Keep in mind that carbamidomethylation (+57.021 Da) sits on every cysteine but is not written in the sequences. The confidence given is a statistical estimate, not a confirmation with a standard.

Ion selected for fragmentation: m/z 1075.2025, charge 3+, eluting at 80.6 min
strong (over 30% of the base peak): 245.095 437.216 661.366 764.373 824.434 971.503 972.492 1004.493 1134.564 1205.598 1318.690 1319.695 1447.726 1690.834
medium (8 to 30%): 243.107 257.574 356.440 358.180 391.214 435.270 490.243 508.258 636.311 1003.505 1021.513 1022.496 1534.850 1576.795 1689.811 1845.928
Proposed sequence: EGIHAQQKEPM[Oxidation]IGVNQELAYFYPELFR (prob. 0.99)
PTMs: oxidation on M11
Monoisotopic mass: 3222.5808 Da
Precursor error: +1.5 ppm
Intensity explained: 83%
Bond coverage: 15 of 26
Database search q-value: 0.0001
From protein: Alpha-S1-casein (CSN1S1, P02662)
Precursor neutral mass: 3222.586 Da
Residues whose order the peaks leave open: E1-H4, K8-E9, P10-I12, G13-V14, N15-Q16, P23-E24, L25-R27
Explained peaks: 1205.598 (y9); 661.366 (y5); 1134.564 (y8); 824.434 (y6); 1319.695 (y10 M+1); 971.503 (y7); 1318.690 (y10); 1447.726 (y11); 764.373 (b7); 245.095 (int(PM[Oxidation])); 1004.493 (b9-NH3); 437.216 (b4); 636.311 (b6); 1689.811 (y13); 1845.928 (y15); 508.258 (b5); 1003.505 (b9-H2O); 435.270 (y3); 1021.513 (b9); 358.180 (int(PM[Oxidation]I)); 490.243 (b5-H2O); 243.107 (int(NQ))

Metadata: Digestion protease: trypsin. Peptides were fragmented with HCD and the spectra were recorded on Q Exactive.